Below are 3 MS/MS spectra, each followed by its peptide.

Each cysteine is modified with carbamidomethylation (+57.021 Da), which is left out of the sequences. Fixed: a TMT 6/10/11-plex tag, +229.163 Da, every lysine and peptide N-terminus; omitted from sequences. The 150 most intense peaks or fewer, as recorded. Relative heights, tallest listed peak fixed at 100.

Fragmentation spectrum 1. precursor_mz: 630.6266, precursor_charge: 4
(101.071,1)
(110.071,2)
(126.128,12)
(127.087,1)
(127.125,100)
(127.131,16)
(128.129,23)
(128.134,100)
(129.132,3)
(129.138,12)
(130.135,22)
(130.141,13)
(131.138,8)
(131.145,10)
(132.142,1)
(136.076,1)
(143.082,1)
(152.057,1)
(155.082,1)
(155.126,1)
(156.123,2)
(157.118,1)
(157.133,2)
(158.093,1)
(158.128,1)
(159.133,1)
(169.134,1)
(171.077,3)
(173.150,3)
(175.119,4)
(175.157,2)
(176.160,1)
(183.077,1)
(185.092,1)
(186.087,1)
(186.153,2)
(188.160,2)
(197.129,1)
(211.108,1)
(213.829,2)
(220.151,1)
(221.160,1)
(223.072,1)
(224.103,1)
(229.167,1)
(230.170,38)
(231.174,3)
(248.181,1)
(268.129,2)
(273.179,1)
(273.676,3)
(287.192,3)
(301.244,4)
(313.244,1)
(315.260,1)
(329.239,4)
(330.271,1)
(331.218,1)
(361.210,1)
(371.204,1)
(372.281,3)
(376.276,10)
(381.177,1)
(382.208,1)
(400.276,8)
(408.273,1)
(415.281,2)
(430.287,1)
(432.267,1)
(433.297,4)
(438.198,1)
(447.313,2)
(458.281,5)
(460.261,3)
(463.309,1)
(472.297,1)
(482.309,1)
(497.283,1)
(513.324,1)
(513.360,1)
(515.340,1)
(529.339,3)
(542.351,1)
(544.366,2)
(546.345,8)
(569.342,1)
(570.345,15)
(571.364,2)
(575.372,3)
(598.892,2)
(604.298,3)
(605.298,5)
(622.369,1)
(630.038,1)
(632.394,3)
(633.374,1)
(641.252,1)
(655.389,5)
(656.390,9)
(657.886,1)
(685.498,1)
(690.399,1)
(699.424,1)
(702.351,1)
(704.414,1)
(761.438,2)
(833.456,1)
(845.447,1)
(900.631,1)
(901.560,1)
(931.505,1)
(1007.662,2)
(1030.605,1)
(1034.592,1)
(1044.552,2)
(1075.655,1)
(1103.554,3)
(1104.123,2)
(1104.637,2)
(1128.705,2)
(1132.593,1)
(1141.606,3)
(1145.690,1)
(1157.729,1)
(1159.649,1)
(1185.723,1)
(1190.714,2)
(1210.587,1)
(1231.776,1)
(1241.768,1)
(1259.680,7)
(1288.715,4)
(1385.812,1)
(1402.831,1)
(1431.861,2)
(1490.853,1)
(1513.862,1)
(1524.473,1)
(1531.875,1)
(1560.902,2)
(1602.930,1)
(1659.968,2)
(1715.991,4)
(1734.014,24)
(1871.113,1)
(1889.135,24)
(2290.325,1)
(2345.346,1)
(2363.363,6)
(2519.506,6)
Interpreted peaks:
376.276 → y1 +K
447.313 → y2 +A
575.372 → y4 +GA
632.394 → y5 +G
761.438 → y6 +E
1231.776 → y8 +KL
329.239 → b1 +V
408.273 → b3²⁺ +KE
1288.715 → b7
430.287 → y2-NH3
301.244 → a1
101.071 → imm Q
230.170 → cleaved tag
126.128 → reporter
127.125 → reporter
127.131 → reporter
128.129 → reporter
128.134 → reporter
129.132 → reporter
129.138 → reporter
130.135 → reporter
130.141 → reporter
131.138 → reporter
131.145 → reporter
132.142 → reporter+i
231.174 → cleaved tag+i
Sequence: VKETQEDKLEGGAAK (prob. 90%)
Modifications: only the fixed ones

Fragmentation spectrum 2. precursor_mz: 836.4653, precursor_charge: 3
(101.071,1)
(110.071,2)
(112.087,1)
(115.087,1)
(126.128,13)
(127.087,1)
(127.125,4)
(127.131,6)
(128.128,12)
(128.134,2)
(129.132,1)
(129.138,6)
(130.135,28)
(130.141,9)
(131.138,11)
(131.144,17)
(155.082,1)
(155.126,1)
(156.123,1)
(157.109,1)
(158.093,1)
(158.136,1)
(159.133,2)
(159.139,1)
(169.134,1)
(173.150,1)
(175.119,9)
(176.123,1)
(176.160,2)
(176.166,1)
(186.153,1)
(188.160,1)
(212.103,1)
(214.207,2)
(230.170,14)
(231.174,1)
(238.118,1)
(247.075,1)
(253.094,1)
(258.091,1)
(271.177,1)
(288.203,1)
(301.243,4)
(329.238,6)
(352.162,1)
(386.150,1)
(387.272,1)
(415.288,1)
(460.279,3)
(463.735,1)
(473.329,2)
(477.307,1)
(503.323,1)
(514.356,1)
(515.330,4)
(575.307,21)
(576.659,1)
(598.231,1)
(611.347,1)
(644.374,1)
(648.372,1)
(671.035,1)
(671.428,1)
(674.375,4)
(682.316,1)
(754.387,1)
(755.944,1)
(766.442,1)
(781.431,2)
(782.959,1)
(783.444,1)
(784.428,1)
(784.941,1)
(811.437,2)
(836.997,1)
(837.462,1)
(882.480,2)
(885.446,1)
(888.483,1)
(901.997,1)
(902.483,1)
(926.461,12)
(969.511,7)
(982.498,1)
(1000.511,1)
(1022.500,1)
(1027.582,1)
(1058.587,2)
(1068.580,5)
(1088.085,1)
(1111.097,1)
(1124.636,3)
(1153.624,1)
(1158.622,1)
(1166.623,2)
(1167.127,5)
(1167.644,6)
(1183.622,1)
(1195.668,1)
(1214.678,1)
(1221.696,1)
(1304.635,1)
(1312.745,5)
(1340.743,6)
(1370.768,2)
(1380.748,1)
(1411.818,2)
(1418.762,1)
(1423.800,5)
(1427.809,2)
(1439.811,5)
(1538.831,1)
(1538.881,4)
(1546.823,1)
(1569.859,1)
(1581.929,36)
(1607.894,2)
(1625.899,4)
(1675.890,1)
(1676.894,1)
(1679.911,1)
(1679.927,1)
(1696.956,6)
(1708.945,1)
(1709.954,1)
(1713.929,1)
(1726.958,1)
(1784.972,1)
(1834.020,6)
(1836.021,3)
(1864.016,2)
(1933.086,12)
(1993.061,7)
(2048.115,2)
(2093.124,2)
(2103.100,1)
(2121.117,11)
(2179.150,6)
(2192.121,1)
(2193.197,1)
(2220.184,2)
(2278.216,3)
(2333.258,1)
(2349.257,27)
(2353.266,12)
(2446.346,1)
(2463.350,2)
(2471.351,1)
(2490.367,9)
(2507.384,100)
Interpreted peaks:
175.119 → y1 +R
288.203 → y2 +L
387.272 → y3 +V
515.330 → y4 +Q
644.374 → y5 +E
781.431 → y6 +H
882.480 → y7 +T
969.511 → y8 +S
1068.580 → y9 +V
1167.644 → y10 +V
1581.929 → y12 +GK
1696.956 → y13 +D
1834.020 → y14 +H
1933.086 → y15 +V
2048.115 → y16 +D
2179.150 → y17 +M
329.238 → b1 +V
460.279 → b2 +M
575.307 → b3 +D
674.375 → b4 +V
811.437 → b5 +H
926.461 → b6 +D
463.735 → b6²⁺
1340.743 → b8 +GK
1439.811 → b9 +V
1538.881 → b10 +V
1625.899 → b11 +S
1726.958 → b12 +T
1864.016 → b13 +H
1993.061 → b14 +E
2121.117 → b15 +Q
2220.184 → b16 +V
2333.258 → b17 +L
157.109 → y1-H2O
158.093 → y1-NH3
271.177 → y2-NH3
782.959 → y12-NH3²⁺
1679.927 → y13-NH3
1607.894 → b11-H2O
1708.945 → b12-H2O
2103.100 → b15-H2O
1158.622 → b17-NH3²⁺
301.243 → a1
783.444 → a5
1312.745 → a8
1411.818 → a9
1836.021 → a13
2093.124 → a15
2507.384 → precursor
247.075 → int. MD
253.094 → int. HD
352.162 → int. DVH
415.288 → int. GK
514.356 → int. GKV
101.071 → imm Q
110.071 → imm H
112.087 → imm R-NH3
230.170 → cleaved tag
126.128 → reporter
127.125 → reporter
127.131 → reporter
128.128 → reporter
128.134 → reporter
129.132 → reporter
129.138 → reporter
130.135 → reporter
130.141 → reporter
131.138 → reporter
131.144 → reporter
176.123 → y1+i
231.174 → cleaved tag+i
1709.954 → b12-H2O+i
Sequence: VMDVHDGKVVSTHEQVLR (prob. 99%)
Modifications: only the fixed ones

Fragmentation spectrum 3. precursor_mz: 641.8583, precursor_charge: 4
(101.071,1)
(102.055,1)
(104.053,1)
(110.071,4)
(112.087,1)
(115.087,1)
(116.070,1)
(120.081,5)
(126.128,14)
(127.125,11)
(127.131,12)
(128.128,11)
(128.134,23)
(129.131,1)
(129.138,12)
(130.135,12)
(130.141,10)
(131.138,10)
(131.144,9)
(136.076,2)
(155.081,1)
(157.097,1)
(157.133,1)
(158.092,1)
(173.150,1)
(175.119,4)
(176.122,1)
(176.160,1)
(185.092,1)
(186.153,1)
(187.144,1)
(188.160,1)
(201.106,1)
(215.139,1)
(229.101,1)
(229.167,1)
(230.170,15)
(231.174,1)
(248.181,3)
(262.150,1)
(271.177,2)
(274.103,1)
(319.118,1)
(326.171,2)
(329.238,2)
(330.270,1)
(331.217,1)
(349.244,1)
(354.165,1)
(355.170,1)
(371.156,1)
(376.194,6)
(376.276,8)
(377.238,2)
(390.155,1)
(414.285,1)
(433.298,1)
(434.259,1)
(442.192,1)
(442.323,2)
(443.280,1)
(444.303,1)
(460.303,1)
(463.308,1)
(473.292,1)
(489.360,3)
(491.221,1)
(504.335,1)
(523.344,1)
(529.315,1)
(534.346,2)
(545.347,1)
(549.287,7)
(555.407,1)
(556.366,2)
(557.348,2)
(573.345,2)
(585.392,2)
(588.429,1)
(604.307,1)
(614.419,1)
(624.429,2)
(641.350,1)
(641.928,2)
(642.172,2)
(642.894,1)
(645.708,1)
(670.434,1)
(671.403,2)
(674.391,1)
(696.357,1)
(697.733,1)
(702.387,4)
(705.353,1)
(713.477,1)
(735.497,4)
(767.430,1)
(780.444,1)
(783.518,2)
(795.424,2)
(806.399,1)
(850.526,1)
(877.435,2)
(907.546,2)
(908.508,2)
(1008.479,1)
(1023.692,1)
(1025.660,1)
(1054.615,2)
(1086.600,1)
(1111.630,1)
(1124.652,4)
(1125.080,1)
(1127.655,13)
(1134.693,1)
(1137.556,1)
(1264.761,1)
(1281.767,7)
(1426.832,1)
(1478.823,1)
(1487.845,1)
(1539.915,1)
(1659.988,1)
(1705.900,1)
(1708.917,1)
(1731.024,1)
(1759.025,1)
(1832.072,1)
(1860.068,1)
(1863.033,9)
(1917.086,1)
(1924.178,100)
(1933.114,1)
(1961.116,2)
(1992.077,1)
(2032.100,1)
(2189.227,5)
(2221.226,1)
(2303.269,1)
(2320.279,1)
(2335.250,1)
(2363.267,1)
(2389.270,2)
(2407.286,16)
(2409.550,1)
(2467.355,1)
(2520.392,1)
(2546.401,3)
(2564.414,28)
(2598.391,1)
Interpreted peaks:
175.119 → y1 +R
262.150 → y2 +S
376.194 → y3 +N
491.221 → y4 +D
604.307 → y5 +I
705.353 → y6 +T
806.399 → y7 +T
877.435 → y8 +A
1008.479 → y9 +M
1478.823 → y11 +KI
1863.033 → y14 +LRD
1992.077 → y15 +E
331.217 → b1 +T
444.303 → b2 +I
573.345 → b3 +E
702.387 → b4 +E
1086.600 → b7 +LRD
1759.025 → b11
1860.068 → b12 +T
1961.116 → b13 +T
2189.227 → b15 +ID
2303.269 → b16 +N
158.092 → y1-NH3
1426.832 → b8-NH3
1539.915 → b9-NH3
545.347 → a3
674.391 → a4
1731.024 → a11
1832.072 → a12
1933.114 → a13
2564.414 → precursor
102.055 → imm E
104.053 → imm M
112.087 → imm R-NH3
230.170 → cleaved tag
126.128 → reporter
127.125 → reporter
127.131 → reporter
128.128 → reporter
128.134 → reporter
129.131 → reporter
129.138 → reporter
130.135 → reporter
130.141 → reporter
131.138 → reporter
131.144 → reporter
176.122 → y1+i
231.174 → cleaved tag+i
Sequence: TIEELRDKIMATTIDNSR (prob. 90%)
Modifications: only the fixed ones

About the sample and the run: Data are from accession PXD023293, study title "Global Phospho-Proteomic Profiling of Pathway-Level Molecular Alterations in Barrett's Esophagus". Taxon: Homo sapiens. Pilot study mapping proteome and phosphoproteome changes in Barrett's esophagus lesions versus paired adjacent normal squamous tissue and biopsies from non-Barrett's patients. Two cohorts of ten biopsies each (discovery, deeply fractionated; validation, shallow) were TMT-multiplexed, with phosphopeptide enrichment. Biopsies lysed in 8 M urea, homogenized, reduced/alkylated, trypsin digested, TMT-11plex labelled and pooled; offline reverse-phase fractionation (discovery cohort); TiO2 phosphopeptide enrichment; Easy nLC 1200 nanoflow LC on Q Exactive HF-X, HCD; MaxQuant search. Enzyme used for proteolysis: trypsin. Analysis was carried out on Q Exactive HF-X. The software merged each recognised isotope cluster into one peak at charge 1.